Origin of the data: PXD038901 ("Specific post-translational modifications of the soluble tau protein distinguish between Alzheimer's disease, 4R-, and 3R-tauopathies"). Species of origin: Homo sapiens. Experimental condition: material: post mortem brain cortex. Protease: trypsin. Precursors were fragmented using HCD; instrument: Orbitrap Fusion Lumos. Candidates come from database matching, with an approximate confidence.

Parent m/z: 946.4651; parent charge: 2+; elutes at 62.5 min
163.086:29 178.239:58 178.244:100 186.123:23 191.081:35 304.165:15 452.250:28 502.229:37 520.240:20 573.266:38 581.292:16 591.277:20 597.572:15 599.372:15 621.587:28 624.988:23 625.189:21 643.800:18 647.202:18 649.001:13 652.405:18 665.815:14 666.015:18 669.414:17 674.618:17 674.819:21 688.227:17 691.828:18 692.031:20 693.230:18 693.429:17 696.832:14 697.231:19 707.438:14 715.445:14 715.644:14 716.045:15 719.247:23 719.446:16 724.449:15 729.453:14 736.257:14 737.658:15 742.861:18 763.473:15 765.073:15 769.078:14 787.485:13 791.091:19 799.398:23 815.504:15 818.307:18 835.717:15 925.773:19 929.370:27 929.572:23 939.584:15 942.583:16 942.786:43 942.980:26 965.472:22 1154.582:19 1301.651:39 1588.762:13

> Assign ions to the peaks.
y4 (452.250); y5 (581.292); y7 (799.398); y10 (1154.582); y11 (1301.651); y14 (1588.762); b1 (191.081); b2 (304.165); b4 (520.240); b5 (591.277); b8 (965.472); b4-H2O (502.229); b5-H2O (573.266); a1 (163.086)

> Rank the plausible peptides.
- [Carbamyl]-FLDTAFNLQAFEGKTF (prob. 0.85)

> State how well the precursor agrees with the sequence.
The calculated value is m/z 946.4649, and the resulting error is +0.2 ppm.

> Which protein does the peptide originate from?
2-oxoglutarate dehydrogenase-like, mitochondrial (OGDHL, Q9ULD0), residues 995 to 1010.

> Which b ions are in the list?
b1, b2, b4, b5 and b8.